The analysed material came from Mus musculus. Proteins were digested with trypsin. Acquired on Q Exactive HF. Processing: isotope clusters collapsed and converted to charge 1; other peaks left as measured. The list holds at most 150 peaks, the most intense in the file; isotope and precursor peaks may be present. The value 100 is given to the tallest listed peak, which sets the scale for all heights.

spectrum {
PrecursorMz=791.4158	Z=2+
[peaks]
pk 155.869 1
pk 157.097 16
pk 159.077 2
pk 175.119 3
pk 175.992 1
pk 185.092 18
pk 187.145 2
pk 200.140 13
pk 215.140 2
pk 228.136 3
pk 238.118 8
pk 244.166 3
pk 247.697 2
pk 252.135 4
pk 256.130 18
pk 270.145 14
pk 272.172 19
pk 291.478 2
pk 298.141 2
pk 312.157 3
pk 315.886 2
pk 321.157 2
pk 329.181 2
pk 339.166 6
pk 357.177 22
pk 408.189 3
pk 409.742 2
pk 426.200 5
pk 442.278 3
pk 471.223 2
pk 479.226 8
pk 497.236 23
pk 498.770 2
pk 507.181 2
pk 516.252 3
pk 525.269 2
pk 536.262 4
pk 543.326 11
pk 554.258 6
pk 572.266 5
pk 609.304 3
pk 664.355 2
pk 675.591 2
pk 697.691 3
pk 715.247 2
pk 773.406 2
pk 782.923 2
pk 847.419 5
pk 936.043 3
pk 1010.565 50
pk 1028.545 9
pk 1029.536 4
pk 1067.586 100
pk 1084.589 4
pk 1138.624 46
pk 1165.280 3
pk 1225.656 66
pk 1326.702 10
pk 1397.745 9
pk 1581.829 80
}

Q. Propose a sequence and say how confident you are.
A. SPATSAGPEQLTGLPR
Chance of being right: 0.99

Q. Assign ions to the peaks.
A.
mz,ion
1067.586,y(10)+
1581.829,precursor+
1225.656,y(12)+
1010.565,y(9)+
1138.624,y(11)+
497.236,b(6)-H2O+
357.177,b(4)+
272.172,y(2)+
256.130,b(3)+
185.092,b(2)+
157.097,a(2)+
270.145,internal-PAT
543.326,y(5)+
1326.702,y(13)+
1397.745,y(14)+
238.118,b(3)-H2O+
554.258,b(7)-H2O+
339.166,b(4)-H2O+
426.200,b(5)-H2O+
572.266,b(7)+
252.135,internal-PAT-H2O
175.119,y(1)+
228.136,a(3)+
442.278,y(4)+
329.181,a(4)+
215.140,internal-LT
187.145,internal-LT-CO
159.077,internal-SA

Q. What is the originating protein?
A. Mex3 RNA binding family member A (Mex3a, G3UYU0), residues 427 to 442.